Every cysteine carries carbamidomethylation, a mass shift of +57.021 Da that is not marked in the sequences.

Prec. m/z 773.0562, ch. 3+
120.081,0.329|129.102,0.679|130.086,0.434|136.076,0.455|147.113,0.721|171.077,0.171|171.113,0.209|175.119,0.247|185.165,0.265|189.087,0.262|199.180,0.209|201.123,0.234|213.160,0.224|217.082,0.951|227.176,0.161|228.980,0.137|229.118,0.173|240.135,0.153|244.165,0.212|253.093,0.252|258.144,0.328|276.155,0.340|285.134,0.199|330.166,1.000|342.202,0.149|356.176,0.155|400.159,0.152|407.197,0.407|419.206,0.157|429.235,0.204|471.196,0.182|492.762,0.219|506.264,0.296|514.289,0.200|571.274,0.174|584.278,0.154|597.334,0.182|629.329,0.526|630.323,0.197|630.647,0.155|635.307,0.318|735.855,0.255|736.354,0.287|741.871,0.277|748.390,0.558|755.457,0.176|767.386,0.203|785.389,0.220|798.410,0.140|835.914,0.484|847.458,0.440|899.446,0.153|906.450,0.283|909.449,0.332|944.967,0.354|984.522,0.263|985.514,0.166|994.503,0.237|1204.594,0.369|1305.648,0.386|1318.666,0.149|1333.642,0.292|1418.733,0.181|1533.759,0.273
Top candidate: TDIVAFHDLTGYHVIEVMEK, almost certain
Modified residues: none
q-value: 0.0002
Measured neutral mass: 2316.147 Da
Fragment assignments: 147.11 is y1 | 276.16 is y2 | 407.20 is y3 | 506.26 is y4 | 635.31 is y5 | 748.39 is y6 | 847.46 is y7 | 984.52 is y8 | 492.76 is y8 2+ | 1204.59 is y10 | 1305.65 is y11 | 1418.73 is y12 | 1533.76 is y13 | 767.39 is y13 2+ | 835.91 is y14 2+ | 909.45 is y15 2+ | 944.97 is y16 2+ | 994.50 is y17 2+ | 217.08 is b2 | 330.17 is b3 | 429.24 is b4 | 1333.64 is b12 | 735.86 is b13 2+ | 785.39 is b14 2+ | 906.45 is b16 2+ | 129.10 is y1-H2O | 130.09 is y1-NH3 | 258.14 is y2-H2O | 629.33 is b6-H2O | 189.09 is a2 | 171.11 is internal VA | 185.17 is internal IV-CO | 201.12 is internal DI-CO | 213.16 is internal IV | 229.12 is internal DI | 253.09 is internal HD | 285.13 is internal FH | 342.20 is internal VIE | 400.16 is internal FHD | 471.20 is internal AFHD | 120.08 is immonium F | 136.08 is immonium Y | 736.35 is b13 2+ 13C

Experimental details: Peptides were produced with trypsin as the protease. For these measurements the instrument was Orbitrap Exploris 480 and fragmentation was done by HCD.